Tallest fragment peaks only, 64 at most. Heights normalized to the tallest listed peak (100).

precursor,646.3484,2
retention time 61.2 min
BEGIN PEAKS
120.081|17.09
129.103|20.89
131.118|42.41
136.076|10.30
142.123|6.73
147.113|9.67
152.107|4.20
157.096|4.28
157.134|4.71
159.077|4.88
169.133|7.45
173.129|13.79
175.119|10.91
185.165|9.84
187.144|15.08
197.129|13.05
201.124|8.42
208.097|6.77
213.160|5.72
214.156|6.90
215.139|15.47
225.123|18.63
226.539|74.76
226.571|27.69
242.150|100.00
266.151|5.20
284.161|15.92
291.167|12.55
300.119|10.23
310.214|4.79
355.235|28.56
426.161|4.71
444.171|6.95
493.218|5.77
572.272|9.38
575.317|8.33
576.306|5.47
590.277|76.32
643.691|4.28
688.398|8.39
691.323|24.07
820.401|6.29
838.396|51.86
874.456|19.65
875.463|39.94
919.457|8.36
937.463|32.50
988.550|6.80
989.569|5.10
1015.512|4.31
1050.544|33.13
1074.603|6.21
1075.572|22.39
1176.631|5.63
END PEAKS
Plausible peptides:
1) LQLVFTPSDGSK [very strong, 99%]
Modifications: none
Monoisotopic mass: 1290.6820 Da
Mass error: +0.2 ppm
Share of listed intensity explained: 52%
Precursor neutral mass: 1290.682 Da
Peaks accounted for:
BEGIN PEAKS
120.081|17.09 [immonium F]
129.103|20.89 [y1-H2O]
131.118|42.41 [?]
136.076|10.30 [?]
142.123|6.73 [?]
147.113|9.67 [y1]
152.107|4.20 [?]
157.096|4.28 [?]
157.134|4.71 [?]
159.077|4.88 [?]
169.133|7.45 [?]
173.129|13.79 [?]
175.119|10.91 [?]
185.165|9.84 [internal LV-CO]
187.144|15.08 [?]
197.129|13.05 [?]
201.124|8.42 [?]
208.097|6.77 [?]
213.160|5.72 [internal LV]
214.156|6.90 [a2]
215.139|15.47 [?]
225.123|18.63 [b2-NH3]
226.539|74.76 [?]
226.571|27.69 [?]
242.150|100.00 [b2]
266.151|5.20 [?]
284.161|15.92 [?]
291.167|12.55 [y3]
300.119|10.23 [internal PSD]
310.214|4.79 [?]
355.235|28.56 [b3]
426.161|4.71 [?]
444.171|6.95 [internal PSDGS]
493.218|5.77 [y5]
572.272|9.38 [y6-H2O]
575.317|8.33 [?]
576.306|5.47 [?]
590.277|76.32 [y6]
643.691|4.28 [?]
688.398|8.39 [?]
691.323|24.07 [y7]
820.401|6.29 [?]
838.396|51.86 [y8]
874.456|19.65 [?]
875.463|39.94 [?]
919.457|8.36 [y9-H2O]
937.463|32.50 [y9]
988.550|6.80 [?]
989.569|5.10 [?]
1015.512|4.31 [?]
1050.544|33.13 [y10]
1074.603|6.21 [?]
1075.572|22.39 [?]
1176.631|5.63 [?]
END PEAKS

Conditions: This one is from Fomitopsis pinicola. For digestion, trypsin was used. These spectra were measured on Orbitrap Exploris 480.